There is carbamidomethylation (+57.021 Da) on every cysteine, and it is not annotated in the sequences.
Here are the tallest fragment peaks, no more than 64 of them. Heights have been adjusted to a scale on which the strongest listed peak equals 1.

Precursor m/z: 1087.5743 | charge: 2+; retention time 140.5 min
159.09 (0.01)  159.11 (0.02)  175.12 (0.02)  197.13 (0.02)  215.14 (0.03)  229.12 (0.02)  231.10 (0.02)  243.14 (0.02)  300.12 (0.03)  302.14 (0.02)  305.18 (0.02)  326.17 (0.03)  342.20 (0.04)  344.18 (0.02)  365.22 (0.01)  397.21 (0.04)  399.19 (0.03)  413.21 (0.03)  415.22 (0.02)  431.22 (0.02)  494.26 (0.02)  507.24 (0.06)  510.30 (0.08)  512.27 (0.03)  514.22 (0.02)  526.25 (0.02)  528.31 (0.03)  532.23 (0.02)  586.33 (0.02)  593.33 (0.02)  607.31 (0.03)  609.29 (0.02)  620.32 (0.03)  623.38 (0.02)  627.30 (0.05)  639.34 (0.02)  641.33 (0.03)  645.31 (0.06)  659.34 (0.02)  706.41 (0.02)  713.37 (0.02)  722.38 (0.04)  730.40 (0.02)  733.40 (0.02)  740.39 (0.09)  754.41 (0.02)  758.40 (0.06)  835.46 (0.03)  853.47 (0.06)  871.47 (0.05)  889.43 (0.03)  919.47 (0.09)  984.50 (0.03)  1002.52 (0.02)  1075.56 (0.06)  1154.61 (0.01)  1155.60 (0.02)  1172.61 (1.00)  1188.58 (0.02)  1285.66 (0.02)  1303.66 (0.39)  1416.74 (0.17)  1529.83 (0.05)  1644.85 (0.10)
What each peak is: 1172.61: y12; 1303.66: y13; 1416.74: y14; 1644.85: y16; 919.47: y9; 740.39: b7-H2O; 507.24: y5; 645.31: b6; 853.47: b8-H2O; 758.40: b7; 1075.56: y11; 627.30: b6-H2O; 871.47: b8; 1529.83: y15; 342.20: internal DLL; 215.14: b2; 413.21: b4-H2O; 326.17: b3-H2O; 620.32: y6; 512.27: b5-H2O; 175.12: y1; 733.40: y7; 415.22: internal SVDL; 1155.60: y12-NH3; 1002.52: b9; 302.14: internal SVD; 197.13: b2-H2O; 730.40: a7; 231.10: internal TE; 229.12: internal DL; 431.22: b4; 243.14: internal EI; 344.18: b3; 1154.61: y12-H2O
Top candidate: LTESVDLLMPGVGEIIGGSMR, firm, 99%
Mods: none
Molecular formula: C93H160N24O31S2
Precursor mass error: +10.0 ppm
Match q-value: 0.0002
Measured neutral mass: 2173.134 Da

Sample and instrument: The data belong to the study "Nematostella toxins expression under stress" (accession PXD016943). Organism of origin: Nematostella vectensis. Conditions of this sample: material: whole polyps (3 females pooled); strain: North Carolina population; treatment: control (20 °C, normal conditions). Protein cleavage by trypsin. Fragment spectra were generated by HCD and measured on Q Exactive.